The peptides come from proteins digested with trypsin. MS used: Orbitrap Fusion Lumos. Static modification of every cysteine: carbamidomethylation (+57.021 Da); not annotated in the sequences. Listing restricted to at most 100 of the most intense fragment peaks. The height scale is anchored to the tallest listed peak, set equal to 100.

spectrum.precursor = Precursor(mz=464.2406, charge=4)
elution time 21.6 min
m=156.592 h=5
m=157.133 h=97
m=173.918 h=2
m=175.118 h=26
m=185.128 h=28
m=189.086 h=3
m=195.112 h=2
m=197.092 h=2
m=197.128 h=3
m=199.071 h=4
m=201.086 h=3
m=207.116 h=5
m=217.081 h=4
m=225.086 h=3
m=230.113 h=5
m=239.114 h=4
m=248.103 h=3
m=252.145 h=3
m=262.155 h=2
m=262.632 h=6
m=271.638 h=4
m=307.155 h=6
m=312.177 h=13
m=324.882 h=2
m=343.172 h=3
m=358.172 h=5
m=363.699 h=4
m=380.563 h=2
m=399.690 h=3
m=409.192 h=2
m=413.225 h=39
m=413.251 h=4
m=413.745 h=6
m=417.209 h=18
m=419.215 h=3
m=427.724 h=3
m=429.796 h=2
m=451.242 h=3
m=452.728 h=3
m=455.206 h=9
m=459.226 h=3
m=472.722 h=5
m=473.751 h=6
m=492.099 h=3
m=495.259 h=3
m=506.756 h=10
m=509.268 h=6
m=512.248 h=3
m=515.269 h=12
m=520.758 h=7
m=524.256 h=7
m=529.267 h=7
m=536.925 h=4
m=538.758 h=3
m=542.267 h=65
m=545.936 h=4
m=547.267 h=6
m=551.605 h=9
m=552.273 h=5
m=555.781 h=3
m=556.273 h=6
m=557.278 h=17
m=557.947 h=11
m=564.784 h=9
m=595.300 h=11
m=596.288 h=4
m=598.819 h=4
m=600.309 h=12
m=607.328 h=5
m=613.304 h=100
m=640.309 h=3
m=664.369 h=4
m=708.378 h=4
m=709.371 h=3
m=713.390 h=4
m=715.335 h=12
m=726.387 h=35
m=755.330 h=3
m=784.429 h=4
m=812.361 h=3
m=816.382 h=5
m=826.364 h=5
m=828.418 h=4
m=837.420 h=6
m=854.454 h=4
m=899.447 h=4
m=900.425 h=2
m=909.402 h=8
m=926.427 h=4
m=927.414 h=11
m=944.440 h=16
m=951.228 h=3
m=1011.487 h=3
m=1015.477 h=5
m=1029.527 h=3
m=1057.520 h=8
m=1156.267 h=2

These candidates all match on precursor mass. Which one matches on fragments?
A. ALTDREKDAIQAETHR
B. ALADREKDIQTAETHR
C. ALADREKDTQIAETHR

C, i.e. ALADREKDTQIAETHR. Matched b and y ions per candidate: 14 for A, 14 for B and 18 for C.

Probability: 99%
Peak annotations:
156.592  y2^2+
157.133  a2
175.118  y1
185.128  b2
189.086  internal-DT-CO
199.071  internal-DT-H2O
201.086  internal-AE
207.116  y3^2+
217.081  internal-DT
230.113  internal-TQ
239.114  internal-TH
262.632  y4-H2O^2+
271.638  y4^2+
307.155  y5^2+
312.177  y2
343.172  internal-ADR
363.699  y6^2+
413.225  y3
419.215  y7-NH3^2+
427.724  y7^2+
495.259  y12^3+
524.256  y4-H2O
542.267  y4
555.781  b10-H2O^2+
556.273  b10-NH3^2+
557.278  y14^3+
564.784  b10^2+
613.304  y5
708.378  y6-H2O
726.387  y6
784.429  b7
837.420  y7-NH3
899.447  b8